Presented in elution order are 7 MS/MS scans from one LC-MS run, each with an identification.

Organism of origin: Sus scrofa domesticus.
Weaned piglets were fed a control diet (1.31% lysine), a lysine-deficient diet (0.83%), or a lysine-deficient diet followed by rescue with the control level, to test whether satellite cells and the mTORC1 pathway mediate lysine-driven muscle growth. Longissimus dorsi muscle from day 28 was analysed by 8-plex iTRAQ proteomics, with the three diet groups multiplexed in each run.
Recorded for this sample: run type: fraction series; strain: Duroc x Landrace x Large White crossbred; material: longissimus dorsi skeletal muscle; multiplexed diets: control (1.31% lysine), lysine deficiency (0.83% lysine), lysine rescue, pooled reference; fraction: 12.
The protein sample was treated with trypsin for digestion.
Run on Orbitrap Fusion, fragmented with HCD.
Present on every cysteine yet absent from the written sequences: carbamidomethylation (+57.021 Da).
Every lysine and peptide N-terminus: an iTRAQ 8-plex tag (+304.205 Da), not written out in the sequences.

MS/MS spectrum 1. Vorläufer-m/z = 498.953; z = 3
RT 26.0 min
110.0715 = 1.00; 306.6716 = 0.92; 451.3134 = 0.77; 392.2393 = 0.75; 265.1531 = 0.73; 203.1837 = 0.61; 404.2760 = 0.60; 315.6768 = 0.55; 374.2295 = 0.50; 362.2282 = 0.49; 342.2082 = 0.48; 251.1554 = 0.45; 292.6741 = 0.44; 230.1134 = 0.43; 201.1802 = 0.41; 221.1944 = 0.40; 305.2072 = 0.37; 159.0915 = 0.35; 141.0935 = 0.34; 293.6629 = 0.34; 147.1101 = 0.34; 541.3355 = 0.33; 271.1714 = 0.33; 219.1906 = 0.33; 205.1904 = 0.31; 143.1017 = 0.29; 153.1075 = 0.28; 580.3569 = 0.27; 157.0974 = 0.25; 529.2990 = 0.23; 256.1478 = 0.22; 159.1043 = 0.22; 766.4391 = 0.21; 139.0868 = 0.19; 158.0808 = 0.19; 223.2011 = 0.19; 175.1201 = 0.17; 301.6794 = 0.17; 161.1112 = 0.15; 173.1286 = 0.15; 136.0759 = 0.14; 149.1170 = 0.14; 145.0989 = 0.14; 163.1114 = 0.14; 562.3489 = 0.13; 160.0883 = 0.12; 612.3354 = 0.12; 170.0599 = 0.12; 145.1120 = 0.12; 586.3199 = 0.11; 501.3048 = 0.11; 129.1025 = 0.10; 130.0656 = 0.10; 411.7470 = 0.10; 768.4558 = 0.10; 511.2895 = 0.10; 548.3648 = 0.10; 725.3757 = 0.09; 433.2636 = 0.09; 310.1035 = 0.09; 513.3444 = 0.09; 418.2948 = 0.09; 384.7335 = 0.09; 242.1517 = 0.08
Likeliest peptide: SHTVWEK [98%]
Modified residues: only the fixed ones
Molecular formula: C54[13C]14H107N17[15N]2O18
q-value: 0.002
Stretches of unproven order: none
Peak labels: {"imm H": 110.0715, "b(3)-H2O^2": 306.6716, "y(1)": 451.3134, "b(1)": 392.2393, "b(2)^2": 265.1531, "b(3)^2": 315.6768, "imm W": 159.0915, "y(2)": 580.3569, "b(2)": 529.2990, "b(2)-H2O^2": 256.1478, "y(3)": 766.4391, "y(2)-H2O": 562.3489, "b(3)-H2O": 612.3354, "a(2)": 501.3048, "b(2)-H2O": 511.2895}

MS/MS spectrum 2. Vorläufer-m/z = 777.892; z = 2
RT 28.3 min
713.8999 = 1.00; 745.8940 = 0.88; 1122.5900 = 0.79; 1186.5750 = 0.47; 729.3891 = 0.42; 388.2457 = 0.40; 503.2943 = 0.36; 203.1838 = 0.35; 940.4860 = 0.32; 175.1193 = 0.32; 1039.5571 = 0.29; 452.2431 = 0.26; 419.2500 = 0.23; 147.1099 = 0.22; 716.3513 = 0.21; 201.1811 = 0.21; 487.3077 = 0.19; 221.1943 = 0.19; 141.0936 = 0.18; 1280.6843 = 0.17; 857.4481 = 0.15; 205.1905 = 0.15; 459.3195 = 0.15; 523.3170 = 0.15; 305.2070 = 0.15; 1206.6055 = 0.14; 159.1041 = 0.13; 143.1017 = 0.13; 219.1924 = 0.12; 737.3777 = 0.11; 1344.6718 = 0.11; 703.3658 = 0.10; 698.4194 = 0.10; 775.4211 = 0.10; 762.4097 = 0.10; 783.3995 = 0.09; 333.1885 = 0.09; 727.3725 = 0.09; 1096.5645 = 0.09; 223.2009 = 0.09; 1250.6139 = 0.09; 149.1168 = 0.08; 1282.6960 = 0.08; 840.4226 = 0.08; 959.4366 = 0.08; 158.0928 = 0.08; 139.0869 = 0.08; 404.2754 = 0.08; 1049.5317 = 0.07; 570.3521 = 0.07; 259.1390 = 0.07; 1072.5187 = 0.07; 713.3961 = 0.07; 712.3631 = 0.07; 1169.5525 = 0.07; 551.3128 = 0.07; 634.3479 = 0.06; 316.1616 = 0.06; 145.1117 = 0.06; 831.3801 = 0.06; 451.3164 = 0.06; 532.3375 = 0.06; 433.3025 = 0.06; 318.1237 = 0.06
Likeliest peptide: NLQDAM(ox)QVCR [90%]
Modified residues: oxidation on M6
Molecular formula: C55[13C]7H107N20[15N]O21S2
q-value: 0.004
Stretches of unproven order: Q3-D4, A5-C9
Peak labels: {"y(1)": 175.1193, "b(1)": 419.2500, "y(6)-CH4SO": 716.3513, "b(4)": 775.4211, "y(8)-CH4SO": 959.4366, "y(1)-NH3": 158.0928, "y(9)-CH4SO": 1072.5187, "y(7)-CH4SO": 831.3801, "b(2)": 532.3375, "y(2)-NH3": 318.1237}

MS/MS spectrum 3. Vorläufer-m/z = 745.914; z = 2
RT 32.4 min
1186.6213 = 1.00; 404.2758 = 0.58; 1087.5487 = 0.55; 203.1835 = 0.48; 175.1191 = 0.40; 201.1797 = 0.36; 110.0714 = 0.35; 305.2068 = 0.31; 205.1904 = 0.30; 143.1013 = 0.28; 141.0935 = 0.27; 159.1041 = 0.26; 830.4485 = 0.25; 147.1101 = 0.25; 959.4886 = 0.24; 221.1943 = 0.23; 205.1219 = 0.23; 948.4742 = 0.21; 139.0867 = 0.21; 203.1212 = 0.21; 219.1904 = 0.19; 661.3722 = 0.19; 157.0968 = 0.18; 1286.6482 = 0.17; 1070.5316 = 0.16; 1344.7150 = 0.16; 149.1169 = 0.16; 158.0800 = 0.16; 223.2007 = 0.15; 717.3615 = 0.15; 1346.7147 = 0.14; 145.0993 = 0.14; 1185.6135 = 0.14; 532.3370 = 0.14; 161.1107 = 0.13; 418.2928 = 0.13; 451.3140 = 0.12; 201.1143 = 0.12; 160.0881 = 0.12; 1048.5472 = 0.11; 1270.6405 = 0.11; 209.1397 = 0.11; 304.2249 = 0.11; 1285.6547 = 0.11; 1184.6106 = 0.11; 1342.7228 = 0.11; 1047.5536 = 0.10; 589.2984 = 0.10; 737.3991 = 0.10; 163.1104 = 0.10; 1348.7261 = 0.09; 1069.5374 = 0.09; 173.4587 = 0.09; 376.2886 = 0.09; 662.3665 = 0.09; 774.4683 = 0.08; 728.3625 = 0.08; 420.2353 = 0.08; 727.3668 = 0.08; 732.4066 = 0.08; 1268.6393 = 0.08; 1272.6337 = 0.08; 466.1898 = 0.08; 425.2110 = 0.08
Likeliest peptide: VQELQQQSAR [99%]
Modified residues: only the fixed ones
Molecular formula: C55[13C]7H107N20[15N]O21
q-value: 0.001
Stretches of unproven order: Q6-A9
Peak labels: {"b(1)": 404.2758, "y(9)": 1087.5487, "y(1)": 175.1191, "y(7)": 830.4485, "y(8)": 959.4886, "b(3)": 661.3722, "y(9)-NH3": 1070.5316, "y(6)": 717.3615, "b(2)": 532.3370, "y(5)": 589.2984, "p-NH3^2": 737.3991, "y(9)-H2O": 1069.5374, "a(1)": 376.2886, "b(4)": 774.4683}

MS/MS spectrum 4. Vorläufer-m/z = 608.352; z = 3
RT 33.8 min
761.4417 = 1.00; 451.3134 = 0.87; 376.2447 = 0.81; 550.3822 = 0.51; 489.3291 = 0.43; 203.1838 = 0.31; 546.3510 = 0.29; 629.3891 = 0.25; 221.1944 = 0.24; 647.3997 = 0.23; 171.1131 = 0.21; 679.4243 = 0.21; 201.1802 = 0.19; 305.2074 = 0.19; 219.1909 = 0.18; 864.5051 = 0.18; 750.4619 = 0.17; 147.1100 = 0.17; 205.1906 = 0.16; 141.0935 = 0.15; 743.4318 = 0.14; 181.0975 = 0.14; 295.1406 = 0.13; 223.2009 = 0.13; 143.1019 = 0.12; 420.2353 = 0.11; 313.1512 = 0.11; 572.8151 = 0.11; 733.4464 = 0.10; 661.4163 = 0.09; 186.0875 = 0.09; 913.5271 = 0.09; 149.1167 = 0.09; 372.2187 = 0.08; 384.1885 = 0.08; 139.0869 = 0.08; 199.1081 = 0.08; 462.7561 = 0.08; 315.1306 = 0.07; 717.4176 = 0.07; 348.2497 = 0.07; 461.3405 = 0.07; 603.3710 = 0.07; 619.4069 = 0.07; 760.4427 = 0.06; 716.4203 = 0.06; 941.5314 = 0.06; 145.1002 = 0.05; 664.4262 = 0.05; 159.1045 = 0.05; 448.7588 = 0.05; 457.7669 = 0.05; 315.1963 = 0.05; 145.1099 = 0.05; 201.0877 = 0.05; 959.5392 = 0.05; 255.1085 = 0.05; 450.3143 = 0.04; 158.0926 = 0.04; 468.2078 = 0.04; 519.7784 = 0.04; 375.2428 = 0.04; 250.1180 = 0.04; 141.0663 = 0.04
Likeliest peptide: ALGTNPTNAEVK [99%]
Modified residues: only the fixed ones
Molecular formula: C65[13C]14H135N21[15N]2O25
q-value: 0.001
Stretches of unproven order: P6-T7
Peak labels: {"b(5)": 761.4417, "y(1)": 451.3134, "b(1)": 376.2447, "y(2)": 550.3822, "b(2)": 489.3291, "b(3)": 546.3510, "b(4)-H2O": 629.3891, "b(4)": 647.3997, "internal LG": 171.1131, "y(3)": 679.4243, "y(5)": 864.5051, "y(4)": 750.4619, "b(5)-H2O": 743.4318, "internal PT-H2O": 181.0975, "a(5)": 733.4464, "y(3)-H2O": 661.4163, "internal NA": 186.0875, "internal PT": 199.1081, "a(1)": 348.2497, "a(2)": 461.3405, "a(4)": 619.4069, "b(7)-H2O": 941.5314, "internal AE": 201.0877, "b(7)": 959.5392, "internal NA-CO": 158.0926}

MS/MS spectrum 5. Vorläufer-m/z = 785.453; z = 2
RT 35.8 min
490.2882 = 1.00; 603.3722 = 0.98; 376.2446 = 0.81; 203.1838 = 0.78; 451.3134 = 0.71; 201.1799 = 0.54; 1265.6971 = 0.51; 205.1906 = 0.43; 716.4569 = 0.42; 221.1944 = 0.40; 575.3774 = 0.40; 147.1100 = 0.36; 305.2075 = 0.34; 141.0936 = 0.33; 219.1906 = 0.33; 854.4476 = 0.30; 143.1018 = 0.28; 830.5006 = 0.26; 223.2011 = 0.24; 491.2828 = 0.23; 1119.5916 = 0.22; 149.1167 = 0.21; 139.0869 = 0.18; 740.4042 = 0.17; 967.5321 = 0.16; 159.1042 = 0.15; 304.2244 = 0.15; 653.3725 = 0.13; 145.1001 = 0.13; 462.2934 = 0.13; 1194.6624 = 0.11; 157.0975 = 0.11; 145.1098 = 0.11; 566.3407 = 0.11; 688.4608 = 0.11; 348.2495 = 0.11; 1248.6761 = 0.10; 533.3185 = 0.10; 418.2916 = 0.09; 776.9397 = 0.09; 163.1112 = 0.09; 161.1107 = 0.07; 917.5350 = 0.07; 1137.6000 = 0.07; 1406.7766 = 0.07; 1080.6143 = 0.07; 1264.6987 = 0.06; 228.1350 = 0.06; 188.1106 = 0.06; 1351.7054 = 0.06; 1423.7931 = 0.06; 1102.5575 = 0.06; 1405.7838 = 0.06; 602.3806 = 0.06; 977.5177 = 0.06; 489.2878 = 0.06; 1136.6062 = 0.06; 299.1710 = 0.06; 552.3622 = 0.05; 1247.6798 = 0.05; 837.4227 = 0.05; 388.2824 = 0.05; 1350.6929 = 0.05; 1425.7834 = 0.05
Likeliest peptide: ANLINSSDK [99%]
Modified residues: only the fixed ones
Molecular formula: C53[13C]14H116N18[15N]2O22
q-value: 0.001
Stretches of unproven order: none
Peak labels: {"b(2)": 490.2882, "b(3)": 603.3722, "b(1)": 376.2446, "y(1)": 451.3134, "b(4)": 716.4569, "a(3)": 575.3774, "y(5)": 854.4476, "b(5)": 830.5006, "b(8)": 1119.5916, "y(4)": 740.4042, "y(6)": 967.5321, "y(3)": 653.3725, "a(2)": 462.2934, "y(8)": 1194.6624, "y(2)": 566.3407, "a(4)": 688.4608, "a(1)": 348.2495, "p-NH3^2": 776.9397, "b(6)": 917.5350, "y(7)": 1080.6143, "internal NL": 228.1350, "b(8)-NH3": 1102.5575, "y(5)-NH3": 837.4227}

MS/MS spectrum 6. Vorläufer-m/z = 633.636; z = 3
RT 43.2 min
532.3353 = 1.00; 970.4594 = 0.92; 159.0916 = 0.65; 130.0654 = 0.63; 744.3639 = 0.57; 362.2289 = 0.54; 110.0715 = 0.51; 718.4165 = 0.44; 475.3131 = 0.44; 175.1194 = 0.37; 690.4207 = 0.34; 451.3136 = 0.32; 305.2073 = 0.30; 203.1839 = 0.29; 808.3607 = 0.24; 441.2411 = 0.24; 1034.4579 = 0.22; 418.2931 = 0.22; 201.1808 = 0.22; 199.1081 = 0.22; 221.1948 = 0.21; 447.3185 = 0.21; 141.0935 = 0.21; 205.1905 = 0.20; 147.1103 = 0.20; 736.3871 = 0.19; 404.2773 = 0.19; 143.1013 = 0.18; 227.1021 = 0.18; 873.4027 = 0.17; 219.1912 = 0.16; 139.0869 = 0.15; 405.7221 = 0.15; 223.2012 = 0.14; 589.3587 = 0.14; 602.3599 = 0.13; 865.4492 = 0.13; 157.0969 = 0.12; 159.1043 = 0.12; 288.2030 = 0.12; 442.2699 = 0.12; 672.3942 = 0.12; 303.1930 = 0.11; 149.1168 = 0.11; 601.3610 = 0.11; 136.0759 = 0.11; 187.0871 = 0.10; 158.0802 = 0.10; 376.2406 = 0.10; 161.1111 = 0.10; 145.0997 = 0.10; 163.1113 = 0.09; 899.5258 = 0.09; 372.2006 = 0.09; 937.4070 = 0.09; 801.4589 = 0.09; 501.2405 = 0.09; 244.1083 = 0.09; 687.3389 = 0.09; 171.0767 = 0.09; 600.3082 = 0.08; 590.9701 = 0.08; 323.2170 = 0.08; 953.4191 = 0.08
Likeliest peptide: GIGWM(ox)PEGSVEM(ox)NR [99%]
Modified residues: oxidation on M5 and oxidation on M12
Molecular formula: C73[13C]7H127N22[15N]O26S2
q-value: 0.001
Stretches of unproven order: G8-N13
Peak labels: {"b(3)": 532.3353, "y(9)-CH4SO": 970.4594, "imm W": 159.0916, "y(7)-CH4SO": 744.3639, "b(1)": 362.2289, "b(4)": 718.4165, "b(2)": 475.3131, "y(1)": 175.1194, "a(4)": 690.4207, "y(7)": 808.3607, "y(9)": 1034.4579, "a(2)": 447.3185, "y(8)-CH4SO": 873.4027, "b(5)": 865.4492, "y(3)-CH4SO": 372.2006, "y(8)": 937.4070, "b(5)-CH4SO": 801.4589, "y(4)-CH4SO": 501.2405, "y(6)-CH4SO": 687.3389, "y(5)-CH4SO": 600.3082}

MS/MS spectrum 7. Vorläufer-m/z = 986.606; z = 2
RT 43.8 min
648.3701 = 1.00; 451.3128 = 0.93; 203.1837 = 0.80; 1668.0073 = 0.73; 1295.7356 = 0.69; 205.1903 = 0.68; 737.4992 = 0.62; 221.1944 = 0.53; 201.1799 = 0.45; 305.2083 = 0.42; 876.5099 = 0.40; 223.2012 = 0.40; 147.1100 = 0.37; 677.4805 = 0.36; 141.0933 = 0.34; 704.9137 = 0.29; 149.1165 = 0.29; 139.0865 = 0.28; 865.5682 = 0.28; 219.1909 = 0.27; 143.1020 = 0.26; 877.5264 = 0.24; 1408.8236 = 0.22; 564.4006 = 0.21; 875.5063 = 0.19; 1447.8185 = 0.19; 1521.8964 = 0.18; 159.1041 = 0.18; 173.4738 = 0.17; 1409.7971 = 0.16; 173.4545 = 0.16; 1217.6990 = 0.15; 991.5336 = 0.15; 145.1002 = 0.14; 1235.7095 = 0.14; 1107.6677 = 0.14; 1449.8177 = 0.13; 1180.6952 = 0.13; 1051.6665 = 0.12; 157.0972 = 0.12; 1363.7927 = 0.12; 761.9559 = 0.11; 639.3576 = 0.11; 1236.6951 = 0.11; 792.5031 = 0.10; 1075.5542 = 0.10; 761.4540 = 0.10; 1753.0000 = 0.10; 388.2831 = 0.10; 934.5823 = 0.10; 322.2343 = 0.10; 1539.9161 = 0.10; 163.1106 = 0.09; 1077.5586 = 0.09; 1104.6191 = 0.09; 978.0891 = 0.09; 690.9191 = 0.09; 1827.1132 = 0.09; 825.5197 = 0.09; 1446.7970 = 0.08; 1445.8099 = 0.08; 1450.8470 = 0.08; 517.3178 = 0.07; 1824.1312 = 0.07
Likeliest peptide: KQSVEDILK [99%]
Modified residues: only the fixed ones
Molecular formula: C67[13C]21H154N21[15N]3O25
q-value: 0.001
Stretches of unproven order: S3-V4
Peak labels: {"b(6)^2": 648.3701, "y(1)": 451.3128, "b(6)": 1295.7356, "b(1)": 737.4992, "intact tag": 305.2083, "y(3)": 677.4805, "b(7)^2": 704.9137, "b(2)": 865.5682, "b(7)": 1408.8236, "y(2)": 564.4006, "b(8)": 1521.8964, "y(8)-H2O": 1217.6990, "y(8)": 1235.7095, "y(7)": 1107.6677, "b(5)": 1180.6952, "b(4)": 1051.6665, "b(8)^2 13C": 761.9559, "b(6)-H2O^2": 639.3576, "y(4)": 792.5031, "b(8)^2": 761.4540, "b(3)-H2O": 934.5823, "p-NH3^2": 978.0891}